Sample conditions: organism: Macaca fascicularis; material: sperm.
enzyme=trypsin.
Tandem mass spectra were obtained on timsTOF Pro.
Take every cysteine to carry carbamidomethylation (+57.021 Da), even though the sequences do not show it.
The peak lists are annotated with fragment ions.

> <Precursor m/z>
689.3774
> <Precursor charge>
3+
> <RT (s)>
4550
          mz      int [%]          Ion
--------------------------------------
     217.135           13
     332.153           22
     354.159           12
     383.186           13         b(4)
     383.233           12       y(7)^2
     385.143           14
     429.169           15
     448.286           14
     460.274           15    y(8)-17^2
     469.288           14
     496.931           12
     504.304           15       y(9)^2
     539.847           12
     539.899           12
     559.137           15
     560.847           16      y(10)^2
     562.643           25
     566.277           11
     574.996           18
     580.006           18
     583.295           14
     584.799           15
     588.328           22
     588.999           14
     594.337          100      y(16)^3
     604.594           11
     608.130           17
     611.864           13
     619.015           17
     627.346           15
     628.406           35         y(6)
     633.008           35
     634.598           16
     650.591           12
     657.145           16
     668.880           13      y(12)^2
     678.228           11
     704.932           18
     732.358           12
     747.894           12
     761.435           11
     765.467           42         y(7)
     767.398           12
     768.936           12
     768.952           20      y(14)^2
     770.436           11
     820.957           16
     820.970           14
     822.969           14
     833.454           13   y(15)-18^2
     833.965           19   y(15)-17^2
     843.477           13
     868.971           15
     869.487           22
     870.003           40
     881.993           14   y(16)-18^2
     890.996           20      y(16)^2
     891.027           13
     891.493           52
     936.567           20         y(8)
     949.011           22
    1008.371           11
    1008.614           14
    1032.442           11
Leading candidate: GIDPFSLDTLAK[+43.0058]HGIVALR - highly likely
Modifications: carbamylation on K12
Elemental formula: C93H152N26O27
Calculated mass: 2065.1320 Da
Backbone bonds with an ion: 9 of 18
Measured neutral mass: 2065.110 Da
Residues the ladder does not order: G1-D3, S6-L7, D8-T9, G14-R19